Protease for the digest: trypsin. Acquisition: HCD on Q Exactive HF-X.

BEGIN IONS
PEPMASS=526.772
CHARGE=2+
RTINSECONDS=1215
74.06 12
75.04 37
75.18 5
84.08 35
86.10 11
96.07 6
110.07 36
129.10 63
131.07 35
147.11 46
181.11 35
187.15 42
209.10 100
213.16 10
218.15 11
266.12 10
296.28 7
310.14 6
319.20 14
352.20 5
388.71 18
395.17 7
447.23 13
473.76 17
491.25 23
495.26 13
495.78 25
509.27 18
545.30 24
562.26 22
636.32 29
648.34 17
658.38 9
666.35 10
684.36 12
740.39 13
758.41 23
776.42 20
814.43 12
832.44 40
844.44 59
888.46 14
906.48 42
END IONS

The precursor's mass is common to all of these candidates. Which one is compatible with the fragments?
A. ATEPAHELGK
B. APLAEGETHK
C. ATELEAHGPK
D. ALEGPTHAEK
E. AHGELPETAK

Answer: E
Matched ions (b and y): 2 for A, 2 for B, 3 for C, 2 for D and 10 for E.

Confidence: 0.99
Matched peaks: 209.10 [b2]; 129.10 [y1-H2O]; 844.44 [y8]; 147.11 [y1]; 110.07 [immonium H]; 181.11 [a2]; 84.08 [immonium K-NH3]; 545.30 [y5]; 491.25 [y9++]; 319.20 [y3]; 74.06 [immonium T]; 218.15 [y2]; 86.10 [immonium L/I]; 266.12 [b3]; 658.38 [y6]; 395.17 [b4]